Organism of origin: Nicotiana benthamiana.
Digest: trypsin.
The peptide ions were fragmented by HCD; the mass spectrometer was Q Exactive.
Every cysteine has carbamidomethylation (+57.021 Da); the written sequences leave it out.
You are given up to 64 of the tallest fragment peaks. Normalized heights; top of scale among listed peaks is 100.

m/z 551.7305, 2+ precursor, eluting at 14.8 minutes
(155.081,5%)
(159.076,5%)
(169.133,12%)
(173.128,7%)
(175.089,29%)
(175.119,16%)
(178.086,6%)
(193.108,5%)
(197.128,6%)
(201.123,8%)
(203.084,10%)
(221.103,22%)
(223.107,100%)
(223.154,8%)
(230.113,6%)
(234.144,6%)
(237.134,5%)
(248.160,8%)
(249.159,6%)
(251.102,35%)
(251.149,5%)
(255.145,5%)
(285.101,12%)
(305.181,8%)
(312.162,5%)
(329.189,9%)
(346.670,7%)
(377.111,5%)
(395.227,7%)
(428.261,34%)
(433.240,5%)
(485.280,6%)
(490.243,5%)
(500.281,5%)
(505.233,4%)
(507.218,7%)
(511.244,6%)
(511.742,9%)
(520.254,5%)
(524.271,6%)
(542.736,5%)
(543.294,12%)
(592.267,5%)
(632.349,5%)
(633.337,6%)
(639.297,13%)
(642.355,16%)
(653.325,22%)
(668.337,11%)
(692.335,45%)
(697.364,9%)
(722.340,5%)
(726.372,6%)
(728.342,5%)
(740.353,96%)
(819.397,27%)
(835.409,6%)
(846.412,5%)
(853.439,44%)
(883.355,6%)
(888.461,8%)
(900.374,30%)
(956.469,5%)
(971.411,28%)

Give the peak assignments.
248.160 (y2); 395.227 (y3); 524.271 (y4); 639.297 (y5); 900.374 (y7); 971.411 (y8); 203.084 (b2); 722.340 (y6-H2O); 883.355 (y7-NH3); 175.089 (a2); 377.111 (internal-CTD)

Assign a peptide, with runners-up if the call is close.
MACTDEFTK - 99%

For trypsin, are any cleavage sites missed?
Zero.

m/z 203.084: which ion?
The ion b2 gives the peak at m/z 203.084; it corresponds to the first 2 residues (MA), charge 1+.